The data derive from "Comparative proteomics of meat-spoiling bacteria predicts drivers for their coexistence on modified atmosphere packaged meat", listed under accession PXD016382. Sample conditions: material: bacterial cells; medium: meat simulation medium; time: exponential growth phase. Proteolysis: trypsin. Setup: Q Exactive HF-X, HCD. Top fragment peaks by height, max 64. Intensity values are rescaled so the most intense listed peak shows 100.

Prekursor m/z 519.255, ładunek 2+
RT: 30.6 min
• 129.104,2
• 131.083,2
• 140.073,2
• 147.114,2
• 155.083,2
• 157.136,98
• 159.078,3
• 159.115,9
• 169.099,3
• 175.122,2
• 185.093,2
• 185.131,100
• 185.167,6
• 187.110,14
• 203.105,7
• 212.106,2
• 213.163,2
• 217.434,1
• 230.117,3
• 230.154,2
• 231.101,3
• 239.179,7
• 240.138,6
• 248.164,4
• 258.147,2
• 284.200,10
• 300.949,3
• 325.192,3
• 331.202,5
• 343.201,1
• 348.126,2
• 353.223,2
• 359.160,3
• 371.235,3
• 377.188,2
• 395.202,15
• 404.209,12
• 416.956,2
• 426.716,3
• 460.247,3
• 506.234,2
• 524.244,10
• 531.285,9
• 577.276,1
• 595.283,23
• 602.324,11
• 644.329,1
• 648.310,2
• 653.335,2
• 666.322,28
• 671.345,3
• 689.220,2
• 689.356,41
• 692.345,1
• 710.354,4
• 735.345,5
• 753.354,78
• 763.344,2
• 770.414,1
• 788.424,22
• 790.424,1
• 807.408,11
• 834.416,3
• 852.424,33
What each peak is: y7-H2O²⁺ = 395.202; y7²⁺ = 404.209; y7 = 807.408; a2 = 203.105; y6 = 710.354; b2 = 231.101; y5 = 653.335; y1 = 175.122; y6-H2O = 692.345
Sequence: TEPGTFTER
Certainty: very likely, 90%
Competing matches: -
Chemical formula: C44H68N12O17
Theoretical neutral mass: 1036.4825 Da
Matched intensity: 9%
Probable co-eluting peptide: ALVSAAEM(ox)TK/2 at m/z 518.78, with y1 = 147.114; b2 = 185.131; y2 = 248.164; b3 = 284.200; b4 = 371.235; y4 = 524.244; y5 = 595.283; y6 = 666.322; y7 = 753.354; y8 = 852.424